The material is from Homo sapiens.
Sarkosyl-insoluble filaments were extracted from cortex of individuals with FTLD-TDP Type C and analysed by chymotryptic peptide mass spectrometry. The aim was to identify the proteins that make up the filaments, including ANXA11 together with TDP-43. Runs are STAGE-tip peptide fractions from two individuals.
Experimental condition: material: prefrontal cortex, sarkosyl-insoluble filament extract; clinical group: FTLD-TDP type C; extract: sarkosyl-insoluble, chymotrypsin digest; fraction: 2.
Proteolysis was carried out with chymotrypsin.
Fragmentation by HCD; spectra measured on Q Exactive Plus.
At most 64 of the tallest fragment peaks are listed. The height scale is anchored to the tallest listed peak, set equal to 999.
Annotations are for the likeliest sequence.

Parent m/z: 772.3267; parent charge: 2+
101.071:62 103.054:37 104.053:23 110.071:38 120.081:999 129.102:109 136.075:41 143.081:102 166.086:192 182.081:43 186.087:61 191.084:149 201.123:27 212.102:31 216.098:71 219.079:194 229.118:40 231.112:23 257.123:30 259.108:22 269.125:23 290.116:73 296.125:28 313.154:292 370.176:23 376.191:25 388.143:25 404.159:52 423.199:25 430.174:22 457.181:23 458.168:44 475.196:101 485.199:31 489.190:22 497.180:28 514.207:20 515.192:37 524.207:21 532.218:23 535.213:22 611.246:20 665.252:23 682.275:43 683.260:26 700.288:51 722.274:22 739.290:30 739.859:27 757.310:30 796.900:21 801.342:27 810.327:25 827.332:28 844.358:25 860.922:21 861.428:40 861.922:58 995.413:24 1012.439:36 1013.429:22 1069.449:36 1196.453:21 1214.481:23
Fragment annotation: {"y1": 166.086, "y2": 313.154, "y9": 1012.439, "y10": 1069.449, "b2": 219.079, "b3": 290.116, "b4": 404.159, "b5": 475.196, "b6": 532.218, "y3-H2O": 423.199, "y6-NH3": 682.275, "y9-NH3": 995.413, "b5-H2O": 457.181, "b5-NH3": 458.168, "b6-H2O": 514.207, "b6-NH3": 515.192, "b9-H2O": 827.332, "b13-NH3": 1214.481, "a2": 191.084, "int(AN)": 186.087, "int(TN)": 216.098, "int(ANA)": 257.123, "int(DTNG)": 388.143, "int(PDTNG)": 485.199, "imm Q": 101.071, "imm M": 104.053, "imm F": 120.081}
Assignment: AM[+15.9949]ANAGPDTNGSQFF
Confidence in the match: 0.90
Other contenders: SMANAGPDTNGSQFF, probability 0.05
PTMs: oxidation on M2 | Chemical formula: C65H94N18O24S | Error: -1.3 ppm | Matched intensity: 69% | Backbone bonds with an ion: 7 of 14 | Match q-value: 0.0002 | Measured neutral mass: 1542.639 Da